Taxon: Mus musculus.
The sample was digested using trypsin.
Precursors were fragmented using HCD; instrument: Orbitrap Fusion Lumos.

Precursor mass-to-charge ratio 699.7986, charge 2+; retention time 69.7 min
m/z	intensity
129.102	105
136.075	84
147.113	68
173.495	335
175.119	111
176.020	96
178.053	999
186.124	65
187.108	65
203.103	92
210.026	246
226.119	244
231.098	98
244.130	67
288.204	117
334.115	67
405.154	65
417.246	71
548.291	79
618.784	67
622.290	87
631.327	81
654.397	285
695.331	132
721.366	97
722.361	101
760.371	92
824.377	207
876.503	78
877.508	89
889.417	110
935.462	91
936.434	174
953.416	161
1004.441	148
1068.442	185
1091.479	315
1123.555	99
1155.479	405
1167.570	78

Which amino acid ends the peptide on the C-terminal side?
The residue is arginine (R).

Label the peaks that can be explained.
175.119: y1 | 226.119: b3-H2O | 244.130: b3 | 288.204: y2 | 417.246: y3 | 548.291: y4 | 631.327: y5-CH4SO | 695.331: y5 | 760.371: y6-CH4SO | 824.377: y6 | 889.417: y7-CH4SO | 953.416: y7 | 1004.441: y8-CH4SO | 1068.442: y8 | 1091.479: y9-CH4SO | 1155.479: y9

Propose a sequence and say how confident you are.
GSVSDEEM[+15.9949]MELR, probability 90% or GSVSDEEMM[+15.9949]ELR, probability 5%
Localization is not certain.

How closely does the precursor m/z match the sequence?
Error +1.7 ppm vs. calculated m/z 699.7974.

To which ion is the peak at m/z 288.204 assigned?
That peak, m/z 288.204, is y2: the last 2 residues (LR), charge 1+.

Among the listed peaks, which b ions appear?
b3.

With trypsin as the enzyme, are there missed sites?
The peptide contains none.